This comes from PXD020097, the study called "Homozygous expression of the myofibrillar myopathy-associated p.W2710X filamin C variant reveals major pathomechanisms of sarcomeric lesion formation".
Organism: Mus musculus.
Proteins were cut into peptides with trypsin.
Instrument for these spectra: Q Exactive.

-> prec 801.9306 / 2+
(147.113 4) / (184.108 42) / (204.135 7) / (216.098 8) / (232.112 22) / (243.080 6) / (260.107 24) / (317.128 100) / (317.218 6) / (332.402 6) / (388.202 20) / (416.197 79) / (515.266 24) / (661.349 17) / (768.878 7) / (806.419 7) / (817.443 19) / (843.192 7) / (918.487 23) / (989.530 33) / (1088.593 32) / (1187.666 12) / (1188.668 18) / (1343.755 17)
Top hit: (+57.02)-AMGVVVATGVNTEIGK, 0.70; else AM(+57.02)GVVVATGVNTEIGK, 0.05
Fragment annotation for the first candidate:
147.113 y1
204.135 y2
216.098 NT internal
232.112 a2
260.107 b2
317.128 b3
317.218 y3
388.202 a4
416.197 b4
515.266 b5
661.349 y6
817.443 y8
918.487 y9
989.530 y10
1088.593 y11
1187.666 y12
1343.755 y14